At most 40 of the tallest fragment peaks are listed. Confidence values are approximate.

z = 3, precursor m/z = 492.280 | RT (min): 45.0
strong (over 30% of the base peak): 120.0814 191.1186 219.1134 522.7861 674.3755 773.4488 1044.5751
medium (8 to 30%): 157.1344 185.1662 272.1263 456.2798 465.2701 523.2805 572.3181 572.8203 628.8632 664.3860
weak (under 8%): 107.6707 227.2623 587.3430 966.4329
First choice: FALVDGVVSFHRK - confident
PTMs: none; Chemical formula: C69H107N19O17; Cleavages seen: 8 of 12; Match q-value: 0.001; Source protein: Large ribosomal subunit protein bL27 (rpmA, A0A1M6FIC6); Residues: 60-72; Cleavage: one end was not made by the enzyme
Peak annotations: {"imm(F)": 120.0814, "a(2)": 191.1186, "b(2)": 219.1134, "VDG internal": 272.1263, "y(8)^2": 465.2701, "y(9)^2": 522.7861, "y(10)^2": 572.3181, "y(10)^2 13C": 572.8203, "y(4)": 587.3430, "y(11)^2": 628.8632, "y(12)^2": 664.3860, "y(5)": 674.3755, "y(6)": 773.4488, "y(9)": 1044.5751}

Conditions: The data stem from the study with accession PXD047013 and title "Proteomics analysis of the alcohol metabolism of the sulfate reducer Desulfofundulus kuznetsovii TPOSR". The sample derives from Desulfofundulus sp. TPOSR. Proteolysis: trypsin. Spectra were acquired by HCD fragmentation; the instrument was Orbitrap Exploris 480.